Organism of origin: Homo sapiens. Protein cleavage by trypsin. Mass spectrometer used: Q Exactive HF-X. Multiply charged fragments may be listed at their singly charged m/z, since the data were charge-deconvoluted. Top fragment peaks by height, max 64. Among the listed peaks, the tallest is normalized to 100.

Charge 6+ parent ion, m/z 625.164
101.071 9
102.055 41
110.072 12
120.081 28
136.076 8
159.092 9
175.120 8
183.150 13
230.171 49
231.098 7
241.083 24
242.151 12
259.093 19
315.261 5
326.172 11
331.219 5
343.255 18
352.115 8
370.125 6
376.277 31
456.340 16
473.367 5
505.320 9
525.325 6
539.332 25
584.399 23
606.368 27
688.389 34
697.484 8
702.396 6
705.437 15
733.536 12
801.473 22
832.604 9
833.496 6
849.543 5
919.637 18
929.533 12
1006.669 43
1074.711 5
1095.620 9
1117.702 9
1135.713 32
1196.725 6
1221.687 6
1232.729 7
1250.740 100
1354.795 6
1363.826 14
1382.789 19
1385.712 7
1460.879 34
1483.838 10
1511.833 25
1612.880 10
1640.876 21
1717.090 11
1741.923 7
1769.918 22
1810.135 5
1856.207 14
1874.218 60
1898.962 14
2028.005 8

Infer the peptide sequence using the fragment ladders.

The precursor at m/z 625.164, charge 6+, has a neutral mass of 3744.940 Da.

y-ion series, C-terminus onward, starting at 19.018 (water plus a proton):
y1 376.277: +357.259 = K(+229.16)
y2 733.536: +357.259 = K(+229.16)
y3 832.604: +99.068 = V
y4 919.637: +87.033 = S
y5 1006.669: +87.032 = S
y6 1135.713: +129.044 = E
y7 1250.740: +115.027 = D
y8 1363.826: +113.086 = L/I
y9 1460.879: +97.053 = P
Beyond the last y ion, up to the whole peptide (MH+): 2285.07 = a gap, not read here

b series | from N-terminus | start H+ (1.007):
b1 343.255: +342.248 = L/I with the terminal +229.16
b2 456.340: +113.085 = L/I
b3 584.399: +128.059 = Q
b4 697.484: +113.085 = L/I
b ion 1196.725: +499.241 = a gap, not read here
b ion 1382.789: +186.064 = a gap that could be W, or A + D, or E + G
b ion 1511.833: +129.044 = E
b ion 1640.876: +129.043 = E
b ion 1769.918: +129.042 = E
b ion 1898.962: +129.044 = E
b ion 2028.005: +129.043 = E

The complement of y 1460.879 lies 258.07 from b 2028.005: perhaps E + E

The steps fix [TMT6plex]-LLQL<499.241><186.064>EEEEE<258.07>PLDESSVK[TMT6plex]K[TMT6plex], where a mass stands for residues that they leave open. L stands for leucine or isoleucine, which have the same mass.

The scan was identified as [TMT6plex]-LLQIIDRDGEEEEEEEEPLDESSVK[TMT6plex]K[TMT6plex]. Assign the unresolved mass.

Gap 499.241 -> IDRD (499.239)
Gap 186.064 -> GE (186.064)
Gap 258.07 -> EE (258.085)
Calculated mass 3744.940 Da; observed 3744.940 Da.

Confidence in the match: 0.99
Assignments: 101.07 is immonium Q, 102.06 is immonium E, 230.17 is tag ion, 231.10 is int(EE-CO), 241.08 is int(EE-H2O), 242.15 is int(LQ), 259.09 is int(EE), 315.26 is a1, 326.17 is int(PLD), 343.26 is b1, 376.28 is y1, 456.34 is b2, 584.40 is b3, 697.48 is b4, 733.54 is y2, 832.60 is y3, 919.64 is y4, 1006.67 is y5, 1117.70 is y6-H2O, 1135.71 is y6, 1196.73 is b8, 1232.73 is y7-H2O, 1250.74 is y7, 1354.80 is a10, 1363.83 is y8, 1382.79 is b10, 1460.88 is y9, 1483.84 is a11, 1511.83 is b11, 1612.88 is a12, 1640.88 is b12, 1741.92 is a13, 1769.92 is b13, 1898.96 is b14, 2028.01 is b15